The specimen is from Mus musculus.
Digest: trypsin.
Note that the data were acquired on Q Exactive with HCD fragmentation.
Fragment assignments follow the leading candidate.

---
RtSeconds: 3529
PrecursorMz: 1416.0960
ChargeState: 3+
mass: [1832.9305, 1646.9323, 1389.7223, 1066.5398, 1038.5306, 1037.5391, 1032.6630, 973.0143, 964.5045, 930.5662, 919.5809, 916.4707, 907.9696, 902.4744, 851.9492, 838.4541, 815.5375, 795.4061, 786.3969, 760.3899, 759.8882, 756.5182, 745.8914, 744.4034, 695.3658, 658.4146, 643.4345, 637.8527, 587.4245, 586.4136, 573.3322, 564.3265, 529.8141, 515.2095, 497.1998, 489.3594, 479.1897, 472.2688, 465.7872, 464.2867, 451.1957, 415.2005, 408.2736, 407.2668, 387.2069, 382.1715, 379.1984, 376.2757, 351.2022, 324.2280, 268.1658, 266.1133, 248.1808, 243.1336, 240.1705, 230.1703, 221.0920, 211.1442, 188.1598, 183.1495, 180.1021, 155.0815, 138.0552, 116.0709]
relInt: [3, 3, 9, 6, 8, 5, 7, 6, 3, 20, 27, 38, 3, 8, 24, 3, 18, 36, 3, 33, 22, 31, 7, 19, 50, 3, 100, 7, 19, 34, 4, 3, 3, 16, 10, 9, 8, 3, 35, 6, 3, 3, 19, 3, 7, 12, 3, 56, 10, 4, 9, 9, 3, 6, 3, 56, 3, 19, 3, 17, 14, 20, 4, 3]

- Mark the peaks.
  376.2757 = y1 | 489.3594 = y2 | 586.4136 = y3 | 643.4345 = y4 | 756.5182 = y5 | 919.5809 = y6 | 1032.6630 = y7 | 587.4245 = b1 | 815.5375 = b3 | 408.2736 = b3^2 | 930.5662 = b4 | 465.7872 = b4^2 | 529.8141 = b5^2 | 573.3322 = b6^2 | 637.8527 = b7^2 | 1389.7223 = b8 | 695.3658 = b8^2 | 759.8882 = b9^2 | 795.4061 = b10^2 | 851.9492 = b11^2 | 916.4707 = b12^2 | 973.0143 = b13^2 | 1037.5391 = b14^2 | 564.3265 = b6-H2O^2 | 786.3969 = b10-H2O^2 | 964.5045 = b13-NH3^2 | 155.0815 = internal GP | 183.1495 = internal PL-CO | 211.1442 = internal PL | 243.1336 = internal LE | 268.1658 = internal GPL | 324.2280 = internal PLI | 415.2005 = internal IM[Oxidation]PG | 515.2095 = internal PGSGTD | 230.1703 = tag ion | 760.3899 = b9^2 M+1

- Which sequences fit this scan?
  [TMT6plex]-K[TMT6plex]LDDQSEDEALELEGPLIM[Oxidation]PGSGTDVLYIGPLK[TMT6plex]
Reliability: firm
Other candidates: none